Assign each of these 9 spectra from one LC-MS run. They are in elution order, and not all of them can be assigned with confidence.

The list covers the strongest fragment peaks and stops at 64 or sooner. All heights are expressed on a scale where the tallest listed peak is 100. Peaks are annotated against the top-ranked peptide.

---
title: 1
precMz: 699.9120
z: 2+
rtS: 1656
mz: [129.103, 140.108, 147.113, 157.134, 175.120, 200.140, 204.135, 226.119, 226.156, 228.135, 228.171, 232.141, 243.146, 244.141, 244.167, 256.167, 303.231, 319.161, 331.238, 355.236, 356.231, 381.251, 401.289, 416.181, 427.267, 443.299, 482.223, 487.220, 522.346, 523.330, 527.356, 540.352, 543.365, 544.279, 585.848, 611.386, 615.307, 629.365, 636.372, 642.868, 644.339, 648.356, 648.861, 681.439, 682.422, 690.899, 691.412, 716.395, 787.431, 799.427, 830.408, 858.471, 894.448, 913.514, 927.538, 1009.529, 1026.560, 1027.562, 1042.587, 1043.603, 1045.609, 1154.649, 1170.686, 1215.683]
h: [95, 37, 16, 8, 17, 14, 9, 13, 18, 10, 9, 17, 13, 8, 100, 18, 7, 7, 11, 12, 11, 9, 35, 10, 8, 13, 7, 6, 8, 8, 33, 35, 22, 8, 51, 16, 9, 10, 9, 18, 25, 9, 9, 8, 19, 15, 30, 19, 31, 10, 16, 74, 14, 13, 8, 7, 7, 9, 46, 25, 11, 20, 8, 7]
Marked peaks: 147.113 -> y1 +K, 244.167 -> y2 +P, 443.299 -> y4 +AK, 629.365 -> y6 +GE, 716.395 -> y7 +S, 787.431 -> y8 +A, 858.471 -> y9 +A, 1042.587 -> y10 +K[+56.0262], 1170.686 -> y11 +K, 585.848 -> y11++, 642.868 -> y12++ +N, 228.135 -> b2 +LN, 356.231 -> b3 +K, 540.352 -> b4 +K[+56.0262], 611.386 -> b5 +A, 682.422 -> b6 +A, 1026.560 -> b10, 1154.649 -> b11 +K, 129.103 -> y1-H2O, 226.156 -> y2-H2O, 355.236 -> y3-NH3, 522.346 -> b4-H2O, 523.330 -> b4-NH3, 1009.529 -> b10-NH3, 200.140 -> a2, 690.899 -> precursor-NH3++, 228.171 -> int K[+56.0262]A-CO, 243.146 -> int NK, 256.167 -> int K[+56.0262]A, 427.267 -> int NKK[+56.0262], 1027.562 -> b10 13C
Best match: LNKK[+56.0262]AASGEAKPK selected as M+1 90%
Matched intensity: 61%
Bond coverage: 11 of 12

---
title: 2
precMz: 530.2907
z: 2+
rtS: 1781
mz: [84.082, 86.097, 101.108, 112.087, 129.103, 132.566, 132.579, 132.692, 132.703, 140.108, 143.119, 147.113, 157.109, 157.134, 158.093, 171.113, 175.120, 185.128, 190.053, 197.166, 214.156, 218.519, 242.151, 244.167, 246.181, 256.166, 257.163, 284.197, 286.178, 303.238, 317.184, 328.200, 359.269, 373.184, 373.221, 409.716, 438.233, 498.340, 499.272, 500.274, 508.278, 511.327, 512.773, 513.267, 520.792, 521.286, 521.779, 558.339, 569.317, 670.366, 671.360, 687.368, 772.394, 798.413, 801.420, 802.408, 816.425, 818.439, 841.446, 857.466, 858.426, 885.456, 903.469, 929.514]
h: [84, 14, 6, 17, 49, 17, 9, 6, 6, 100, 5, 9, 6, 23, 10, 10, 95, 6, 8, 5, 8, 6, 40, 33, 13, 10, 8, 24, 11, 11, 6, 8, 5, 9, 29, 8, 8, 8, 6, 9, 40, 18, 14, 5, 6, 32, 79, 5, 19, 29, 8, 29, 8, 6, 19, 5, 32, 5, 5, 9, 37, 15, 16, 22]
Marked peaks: 175.120 -> y1 +R, 373.221 -> y3 +PT, 818.439 -> y7, 409.716 -> y7++, 438.233 -> y8++ +G, 242.151 -> b2 +K[+56.0262]G, 373.184 -> b3 +M, 687.368 -> b6 +TGR, 885.456 -> b8 +PT, 157.109 -> y1-H2O, 158.093 -> y1-NH3, 569.317 -> y5-NH3, 670.366 -> y6-NH3, 858.426 -> y8-NH3, 157.134 -> a1, 214.156 -> a2, 857.466 -> a8, 521.286 -> precursor-H2O++, 521.779 -> precursor-NH3++, 112.087 -> R-NH3 immonium
Best match: K[+56.0262]GMTGRPTR 90%
Precursor mass error: +1.3 ppm
Matched intensity: 42%
Bond coverage: 5 of 8
Source protein: Cytosol aminopeptidase (LAP3, P28838)

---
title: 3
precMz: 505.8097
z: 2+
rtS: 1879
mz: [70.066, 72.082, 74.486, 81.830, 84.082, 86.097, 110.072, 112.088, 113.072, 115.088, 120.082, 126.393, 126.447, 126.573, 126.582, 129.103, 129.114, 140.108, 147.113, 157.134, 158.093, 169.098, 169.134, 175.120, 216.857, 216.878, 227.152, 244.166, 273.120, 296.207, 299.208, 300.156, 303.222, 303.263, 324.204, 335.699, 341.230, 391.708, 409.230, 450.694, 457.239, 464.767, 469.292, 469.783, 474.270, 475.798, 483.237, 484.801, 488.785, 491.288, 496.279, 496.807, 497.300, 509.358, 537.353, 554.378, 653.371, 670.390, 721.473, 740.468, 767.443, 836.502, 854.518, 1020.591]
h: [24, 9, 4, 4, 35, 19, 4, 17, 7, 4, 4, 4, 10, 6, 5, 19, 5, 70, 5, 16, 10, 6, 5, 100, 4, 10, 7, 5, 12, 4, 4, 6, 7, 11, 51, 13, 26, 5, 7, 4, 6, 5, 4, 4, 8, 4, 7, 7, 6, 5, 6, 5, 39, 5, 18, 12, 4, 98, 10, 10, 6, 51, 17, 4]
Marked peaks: 175.120 -> y1 +R, 474.270 -> y3 +K[+56.0262]D, 670.390 -> y5 +PV, 335.699 -> y5++, 341.230 -> b2 +K[+56.0262]R, 537.353 -> b4 +PV, 721.473 -> b5 +K[+56.0262], 836.502 -> b6 +D, 158.093 -> y1-NH3, 273.120 -> y2-NH3, 457.239 -> y3-NH3, 324.204 -> b2-NH3, 157.134 -> a1, 509.358 -> a4, 496.807 -> precursor-H2O++, 497.300 -> precursor-NH3++, 300.156 -> int K[+56.0262]D, 496.279 -> int PVK[+56.0262]D, 70.066 -> P immonium, 72.082 -> V immonium, 112.088 -> R-NH3 immonium, 129.114 -> R immonium
Best match: K[+56.0262]RPVK[+56.0262]DR 85%
Precursor mass error: +1.6 ppm
Matched intensity: 59%
Bond coverage: 4 of 6
Source protein: Phosphorylated adapter RNA export protein (PHAX, Q9H814)

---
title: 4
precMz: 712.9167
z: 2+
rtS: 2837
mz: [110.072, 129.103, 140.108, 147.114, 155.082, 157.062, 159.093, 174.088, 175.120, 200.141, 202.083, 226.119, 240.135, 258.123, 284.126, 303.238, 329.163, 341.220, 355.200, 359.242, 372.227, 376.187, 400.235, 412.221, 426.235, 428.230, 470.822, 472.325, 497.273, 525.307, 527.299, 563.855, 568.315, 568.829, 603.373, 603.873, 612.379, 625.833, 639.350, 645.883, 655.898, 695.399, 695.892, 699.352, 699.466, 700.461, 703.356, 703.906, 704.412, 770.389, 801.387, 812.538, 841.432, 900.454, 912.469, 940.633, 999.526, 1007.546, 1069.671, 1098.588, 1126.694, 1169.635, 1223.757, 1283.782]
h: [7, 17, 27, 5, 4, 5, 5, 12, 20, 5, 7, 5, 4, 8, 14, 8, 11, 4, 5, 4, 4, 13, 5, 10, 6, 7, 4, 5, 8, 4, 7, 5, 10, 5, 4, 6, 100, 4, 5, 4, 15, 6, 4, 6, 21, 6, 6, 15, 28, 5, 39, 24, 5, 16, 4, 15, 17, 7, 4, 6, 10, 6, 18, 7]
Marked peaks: 175.120 -> y1 +R, 359.242 -> y2 +K[+56.0262], 472.325 -> y3 +L, 812.538 -> y6 +INL, 940.633 -> y7 +K, 470.822 -> y7++, 1069.671 -> y8 +E, 1126.694 -> y9 +G, 563.855 -> y9++, 1223.757 -> y10 +P, 612.379 -> y10++, 655.898 -> y11++ +S, 202.083 -> b2 +NS, 603.373 -> y10-H2O++, 603.873 -> y10-NH3++, 174.088 -> a2, 703.906 -> precursor-H2O++, 704.412 -> precursor-NH3++, 155.082 -> int PG, 284.126 -> int PGE, 341.220 -> int INL, 412.221 -> int PGEK, 525.307 -> int PGEKI, 639.350 -> int PGEKIN
Best match: NSPGEKINLLK[+56.0262]R 90%
Precursor mass error: +2.9 ppm
Matched intensity: 49%
Bond coverage: 9 of 11
Source protein: Interferon-inducible double-stranded RNA-dependent protein kinase activator A (PRKRA, O75569)

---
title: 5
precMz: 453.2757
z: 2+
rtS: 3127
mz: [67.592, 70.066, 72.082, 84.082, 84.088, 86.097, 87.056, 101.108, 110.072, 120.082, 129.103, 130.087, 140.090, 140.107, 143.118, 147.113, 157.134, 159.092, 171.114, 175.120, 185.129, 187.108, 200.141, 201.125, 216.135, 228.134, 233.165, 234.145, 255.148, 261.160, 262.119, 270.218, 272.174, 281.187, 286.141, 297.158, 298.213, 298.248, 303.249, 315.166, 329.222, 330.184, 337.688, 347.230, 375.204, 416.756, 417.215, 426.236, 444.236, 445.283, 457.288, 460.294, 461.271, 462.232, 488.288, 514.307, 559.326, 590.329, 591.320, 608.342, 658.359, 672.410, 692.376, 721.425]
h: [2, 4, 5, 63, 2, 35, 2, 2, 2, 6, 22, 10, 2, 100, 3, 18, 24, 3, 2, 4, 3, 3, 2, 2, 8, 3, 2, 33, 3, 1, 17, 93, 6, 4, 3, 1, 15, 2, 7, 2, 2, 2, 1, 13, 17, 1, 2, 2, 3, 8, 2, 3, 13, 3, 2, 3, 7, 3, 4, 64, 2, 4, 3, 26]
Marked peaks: 147.113 -> y1 +K, 234.145 -> y2 +S, 347.230 -> y3 +L, 461.271 -> y4 +N, 608.342 -> y5 +F, 721.425 -> y6 +L, 298.213 -> b2 +K[+56.0262]L, 445.283 -> b3 +F, 559.326 -> b4 +N, 672.410 -> b5 +L, 129.103 -> y1-H2O, 130.087 -> y1-NH3, 216.135 -> y2-H2O, 329.222 -> y3-H2O, 590.329 -> y5-H2O, 591.320 -> y5-NH3, 281.187 -> b2-NH3, 157.134 -> a1, 270.218 -> a2, 200.141 -> int NL-CO, 201.125 -> int LS, 228.134 -> int NL, 233.165 -> int LF-CO, 261.160 -> int LF, 262.119 -> int FN, 297.158 -> int NLS-H2O, 315.166 -> int NLS, 375.204 -> int LFN, 488.288 -> int LFNL, 84.082 -> K-NH3 immonium, 86.097 -> L/I immonium, 87.056 -> N immonium, 101.108 -> K immonium, 120.082 -> F immonium
Best match: K[+56.0262]LFNLSK 85%
Precursor mass error: -1.5 ppm
Matched intensity: 74%
Bond coverage: 6 of 6
Source protein: Small ribosomal subunit protein eS6 (RPS6, P62753)

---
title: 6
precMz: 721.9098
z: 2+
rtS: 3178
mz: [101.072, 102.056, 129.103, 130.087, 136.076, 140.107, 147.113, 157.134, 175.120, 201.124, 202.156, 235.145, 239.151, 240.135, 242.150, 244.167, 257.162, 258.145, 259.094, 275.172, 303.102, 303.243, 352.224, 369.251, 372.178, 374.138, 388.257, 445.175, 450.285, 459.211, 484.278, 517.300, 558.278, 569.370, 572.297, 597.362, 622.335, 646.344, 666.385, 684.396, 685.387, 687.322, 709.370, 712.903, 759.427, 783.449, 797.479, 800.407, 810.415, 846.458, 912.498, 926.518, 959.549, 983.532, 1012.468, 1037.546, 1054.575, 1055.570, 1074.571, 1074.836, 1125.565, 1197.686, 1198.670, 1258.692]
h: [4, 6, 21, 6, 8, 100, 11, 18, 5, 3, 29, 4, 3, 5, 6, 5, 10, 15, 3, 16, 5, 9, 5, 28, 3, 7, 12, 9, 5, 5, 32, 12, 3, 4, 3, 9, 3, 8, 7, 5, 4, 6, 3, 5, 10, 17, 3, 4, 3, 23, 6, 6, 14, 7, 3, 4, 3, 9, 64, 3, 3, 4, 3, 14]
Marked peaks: 147.113 -> y1 +K, 275.172 -> y2 +Q, 388.257 -> y3 +I, 517.300 -> y4 +E, 646.344 -> y5 +E, 759.427 -> y6 +L, 846.458 -> y7 +S, 959.549 -> y8 +L, 1074.571 -> y9 +D, 1258.692 -> y10 +K[+56.0262], 369.251 -> b2 +K[+56.0262]K[+56.0262], 484.278 -> b3 +D, 597.362 -> b4 +L, 684.396 -> b5 +S, 797.479 -> b6 +L, 926.518 -> b7 +E, 1055.570 -> b8 +E, 129.103 -> y1-H2O, 130.087 -> y1-NH3, 257.162 -> y2-H2O, 258.145 -> y2-NH3, 352.224 -> b2-NH3, 666.385 -> b5-H2O, 1037.546 -> b8-H2O, 157.134 -> a1, 569.370 -> a4, 712.903 -> precursor-H2O++, 201.124 -> int LS, 242.150 -> int IQ, 259.094 -> int EE, 372.178 -> int LEE, 459.211 -> int SLEE, 101.072 -> Q immonium, 102.056 -> E immonium
Best match: K[+56.0262]K[+56.0262]DLSLEEIQK 60%; [+56.0262]-KK[+56.0262]DLSLEEIQK 30%
The doubt is over which residue is modified.

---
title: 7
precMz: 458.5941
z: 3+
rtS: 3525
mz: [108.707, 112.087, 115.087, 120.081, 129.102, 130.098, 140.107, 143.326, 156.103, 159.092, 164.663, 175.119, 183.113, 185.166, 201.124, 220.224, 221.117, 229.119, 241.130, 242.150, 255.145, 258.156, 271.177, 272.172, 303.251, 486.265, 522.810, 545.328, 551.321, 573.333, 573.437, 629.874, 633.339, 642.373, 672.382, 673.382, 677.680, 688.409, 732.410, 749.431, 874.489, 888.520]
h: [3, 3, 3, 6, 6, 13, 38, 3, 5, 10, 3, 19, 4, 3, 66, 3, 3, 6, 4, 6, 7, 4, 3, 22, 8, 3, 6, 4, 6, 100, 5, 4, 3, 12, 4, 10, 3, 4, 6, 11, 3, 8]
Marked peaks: 175.119 -> y1 +R, 272.172 -> y2 +P, 642.373 -> y4 +K[+56.0262]W, 888.520 -> y6 +FV, 522.810 -> y7++ +R, 573.333 -> y8++ +T, 629.874 -> y9++ +L, 229.119 -> b2 +DL, 486.265 -> b4 +TR, 633.339 -> b5 +F, 732.410 -> b6 +V, 255.145 -> y2-NH3, 221.117 -> y3-NH3++, 201.124 -> a2, 258.156 -> int TR, 112.087 -> R-NH3 immonium, 120.081 -> F immonium, 159.092 -> W immonium
Best match: DLTRFVK[+56.0262]WPR 90%
Precursor mass error: -0.8 ppm
Matched intensity: 65%
Bond coverage: 8 of 9
Source protein: Large ribosomal subunit protein eL8 (RPL7A, P62424)

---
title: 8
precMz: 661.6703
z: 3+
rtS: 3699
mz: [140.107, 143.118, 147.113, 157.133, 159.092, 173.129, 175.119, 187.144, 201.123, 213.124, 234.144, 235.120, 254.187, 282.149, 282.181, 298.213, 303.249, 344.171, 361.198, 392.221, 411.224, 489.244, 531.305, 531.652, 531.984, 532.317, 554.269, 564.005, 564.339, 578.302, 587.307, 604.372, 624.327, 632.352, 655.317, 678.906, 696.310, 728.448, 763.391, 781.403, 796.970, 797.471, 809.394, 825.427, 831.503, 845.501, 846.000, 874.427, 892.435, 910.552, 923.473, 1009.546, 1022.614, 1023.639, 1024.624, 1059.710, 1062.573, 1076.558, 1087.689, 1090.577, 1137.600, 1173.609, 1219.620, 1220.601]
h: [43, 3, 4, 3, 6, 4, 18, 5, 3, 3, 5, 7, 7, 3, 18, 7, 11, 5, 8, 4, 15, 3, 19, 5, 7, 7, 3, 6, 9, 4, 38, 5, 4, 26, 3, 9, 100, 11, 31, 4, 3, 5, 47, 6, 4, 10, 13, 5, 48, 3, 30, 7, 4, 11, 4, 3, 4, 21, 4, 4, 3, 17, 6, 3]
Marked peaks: 175.119 -> y1 +R, 361.198 -> y2 +W, 531.305 -> y4 +GI, 632.352 -> y5 +T, 763.391 -> y6 +M, 892.435 -> y7 +E, 1076.558 -> y8 +K[+56.0262], 1173.609 -> y9 +P, 587.307 -> y9++, 696.310 -> b5, 809.394 -> b6 +I, 1090.577 -> b8 +PK[+56.0262], 1219.620 -> b9 +E, 344.171 -> y2-NH3, 874.427 -> y7-H2O, 578.302 -> y9-H2O++, 781.403 -> a6, 1062.573 -> a8, 254.187 -> int PK[+56.0262]-CO, 282.181 -> int PK[+56.0262], 411.224 -> int PK[+56.0262]E, 159.092 -> W immonium
Best match: YRNFDIPK[+56.0262]EMTGIWR selected as M+1 90%
Matched intensity: 61%
Bond coverage: 9 of 14
Source protein: Chloride intracellular channel protein 4 (CLIC4, Q9Y696)

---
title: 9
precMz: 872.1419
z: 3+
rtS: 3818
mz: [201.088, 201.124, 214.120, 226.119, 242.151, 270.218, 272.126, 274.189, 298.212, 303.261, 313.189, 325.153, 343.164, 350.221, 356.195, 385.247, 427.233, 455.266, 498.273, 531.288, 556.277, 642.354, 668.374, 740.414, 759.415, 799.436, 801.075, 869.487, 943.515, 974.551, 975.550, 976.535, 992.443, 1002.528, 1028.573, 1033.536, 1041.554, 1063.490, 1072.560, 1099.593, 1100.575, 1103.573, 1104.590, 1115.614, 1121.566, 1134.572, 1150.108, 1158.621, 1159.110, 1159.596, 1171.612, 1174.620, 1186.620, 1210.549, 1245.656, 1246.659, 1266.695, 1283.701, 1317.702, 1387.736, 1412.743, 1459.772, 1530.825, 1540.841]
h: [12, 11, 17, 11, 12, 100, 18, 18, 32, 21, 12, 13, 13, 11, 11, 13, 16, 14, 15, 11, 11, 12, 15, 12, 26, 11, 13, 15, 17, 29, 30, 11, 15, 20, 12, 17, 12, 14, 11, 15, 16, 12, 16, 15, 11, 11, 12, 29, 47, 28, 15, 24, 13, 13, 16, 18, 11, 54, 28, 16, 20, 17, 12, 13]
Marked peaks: 1002.528 -> y9, 1115.614 -> y10 +L, 1283.701 -> y12 +PA, 642.354 -> y12++, 1412.743 -> y13 +E, 1540.841 -> y14 +K, 1158.621 -> y21++, 298.212 -> b2 +K[+56.0262]I, 385.247 -> b3 +S, 1150.108 -> y21-NH3++, 270.218 -> a2
Best match: K[+56.0262]ISELDAFLKEPALNEANLSNLK selected as M+1 40%

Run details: Source species: Homo sapiens. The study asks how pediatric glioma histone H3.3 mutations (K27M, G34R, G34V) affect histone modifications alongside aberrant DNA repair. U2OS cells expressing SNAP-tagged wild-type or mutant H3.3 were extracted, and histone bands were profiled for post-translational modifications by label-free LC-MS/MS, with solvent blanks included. Experimental condition: strain: U2OS; material: cells (histone gel bands from total extract). The peptides result from digestion with trypsin. The instrument in this experiment was Q Exactive HF; ions were fragmented by HCD.